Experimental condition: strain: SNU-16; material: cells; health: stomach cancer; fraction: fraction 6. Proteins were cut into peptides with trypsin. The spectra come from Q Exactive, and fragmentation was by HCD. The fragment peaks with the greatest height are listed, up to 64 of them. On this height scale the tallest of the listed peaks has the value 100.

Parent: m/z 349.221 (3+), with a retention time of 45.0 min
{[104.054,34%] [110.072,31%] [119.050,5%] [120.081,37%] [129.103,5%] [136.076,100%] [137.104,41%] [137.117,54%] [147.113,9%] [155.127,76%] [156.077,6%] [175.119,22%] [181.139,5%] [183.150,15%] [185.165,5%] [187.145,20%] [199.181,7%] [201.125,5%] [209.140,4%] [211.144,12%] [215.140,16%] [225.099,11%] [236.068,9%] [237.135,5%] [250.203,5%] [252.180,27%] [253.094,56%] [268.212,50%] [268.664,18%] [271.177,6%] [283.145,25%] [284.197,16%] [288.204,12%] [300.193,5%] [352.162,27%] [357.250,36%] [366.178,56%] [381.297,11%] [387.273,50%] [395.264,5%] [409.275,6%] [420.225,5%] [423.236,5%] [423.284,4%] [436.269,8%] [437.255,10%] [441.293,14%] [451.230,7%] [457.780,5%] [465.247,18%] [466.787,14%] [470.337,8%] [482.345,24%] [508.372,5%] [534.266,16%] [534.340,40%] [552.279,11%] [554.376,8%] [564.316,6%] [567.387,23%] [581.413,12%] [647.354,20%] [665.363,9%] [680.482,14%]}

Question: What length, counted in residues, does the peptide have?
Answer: Number of residues: 9.

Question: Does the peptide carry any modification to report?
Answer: Yes. Modification entry: a heavy SILAC label on K9.

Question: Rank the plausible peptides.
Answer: LDHVVTIIK(+8.01)
Chance of being right: 99%

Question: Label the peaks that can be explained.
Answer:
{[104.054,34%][unknown] [110.072,31%][imm(H)] [119.050,5%][unknown] [120.081,37%][unknown] [129.103,5%][unknown] [136.076,100%][unknown] [137.104,41%][unknown] [137.117,54%][y1-H2O] [147.113,9%][unknown] [155.127,76%][y1] [156.077,6%][unknown] [175.119,22%][unknown] [181.139,5%][unknown] [183.150,15%][unknown] [185.165,5%][unknown] [187.145,20%][unknown] [199.181,7%][unknown] [201.125,5%][a2] [209.140,4%][unknown] [211.144,12%][unknown] [215.140,16%][unknown] [225.099,11%][unknown] [236.068,9%][unknown] [237.135,5%][unknown] [250.203,5%][y2-H2O] [252.180,27%][unknown] [253.094,56%][unknown] [268.212,50%][y2] [268.664,18%][unknown] [271.177,6%][unknown] [283.145,25%][unknown] [284.197,16%][unknown] [288.204,12%][unknown] [300.193,5%][internal-VVT] [352.162,27%][internal-DHV] [357.250,36%][unknown] [366.178,56%][b3] [381.297,11%][y3] [387.273,50%][unknown] [395.264,5%][unknown] [409.275,6%][y7^2] [420.225,5%][unknown] [423.236,5%][unknown] [423.284,4%][unknown] [436.269,8%][unknown] [437.255,10%][a4] [441.293,14%][unknown] [451.230,7%][internal-DHVV] [457.780,5%][y8-H2O^2] [465.247,18%][b4] [466.787,14%][y8^2] [470.337,8%][unknown] [482.345,24%][y4] [508.372,5%][unknown] [534.266,16%][unknown] [534.340,40%][unknown] [552.279,11%][unknown] [554.376,8%][unknown] [564.316,6%][b5] [567.387,23%][unknown] [581.413,12%][y5] [647.354,20%][b6-H2O] [665.363,9%][b6] [680.482,14%][y6]}

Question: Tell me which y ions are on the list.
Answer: y1, y2, y3, y4, y5, y6, y7 and y8.

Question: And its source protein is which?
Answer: Protein arginine N-methyltransferase 1 (PRMT1, Q99873), residues 135 to 143.

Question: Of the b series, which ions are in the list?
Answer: b3, b4, b5 and b6.